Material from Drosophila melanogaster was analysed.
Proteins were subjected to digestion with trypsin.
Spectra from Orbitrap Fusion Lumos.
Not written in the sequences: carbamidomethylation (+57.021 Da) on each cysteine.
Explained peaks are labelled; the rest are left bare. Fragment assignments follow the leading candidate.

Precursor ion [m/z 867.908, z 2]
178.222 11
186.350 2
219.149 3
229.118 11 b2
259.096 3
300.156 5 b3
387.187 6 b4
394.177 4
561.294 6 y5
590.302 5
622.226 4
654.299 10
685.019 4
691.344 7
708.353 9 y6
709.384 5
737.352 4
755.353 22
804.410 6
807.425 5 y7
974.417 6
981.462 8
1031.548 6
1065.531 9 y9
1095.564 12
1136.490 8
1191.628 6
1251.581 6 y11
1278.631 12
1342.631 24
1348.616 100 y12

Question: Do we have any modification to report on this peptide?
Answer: No, there is none to report.

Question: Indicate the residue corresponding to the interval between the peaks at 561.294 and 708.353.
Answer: The step is 147.059; phenylalanine (F) has residue mass 147.068 and matches it.

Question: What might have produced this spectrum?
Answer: IDASPDAEEVFGEVEK 99%
Likely interfering peptide: VFM(ox)SCNLITGM(ox)FQR/2 at m/z 868.40, with 394.177 [b3]; 654.299 [y5]; 755.353 [y6]; 1095.564 [y9]; 1342.631 [y11]